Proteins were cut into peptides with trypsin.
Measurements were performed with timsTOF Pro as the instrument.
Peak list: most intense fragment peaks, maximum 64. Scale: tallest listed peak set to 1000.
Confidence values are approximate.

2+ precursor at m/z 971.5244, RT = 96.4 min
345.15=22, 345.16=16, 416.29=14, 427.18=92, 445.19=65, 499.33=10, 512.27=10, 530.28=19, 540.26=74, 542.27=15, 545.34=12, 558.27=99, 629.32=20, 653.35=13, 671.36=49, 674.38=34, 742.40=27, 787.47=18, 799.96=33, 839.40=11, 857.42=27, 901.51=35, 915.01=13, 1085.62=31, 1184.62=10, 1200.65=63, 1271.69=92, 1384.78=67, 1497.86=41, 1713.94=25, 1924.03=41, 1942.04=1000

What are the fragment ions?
{"y3 +IRK": 416.29, "y4 +E": 545.34, "y5 +E": 674.38, "y6 +L": 787.47, "y7 +N": 901.51, "y9 +IA": 1085.62, "y10 +D": 1200.65, "y11 +A": 1271.69, "y12 +L": 1384.78, "y13 +I": 1497.86, "y14 2+ +T": 799.96, "y15 +D": 1713.94, "b4": 445.19, "b5 +I": 558.27, "b6 +L": 671.36, "b7 +A": 742.40, "b8 +D": 857.42, "b4-H2O": 427.18, "b5-H2O": 540.26, "b6-H2O": 653.35, "b8-H2O": 839.40, "a5": 530.28, "prec": 1942.04}

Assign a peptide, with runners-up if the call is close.
DIDTILADIANLEEIRK
Confidence: 0.99

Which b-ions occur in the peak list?
b4, b5, b6, b7 and b8.

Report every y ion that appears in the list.
y3, y4, y5, y6, y7, y9, y10, y11, y12, y13, y14 and y15.

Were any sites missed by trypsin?
1 found, after R16.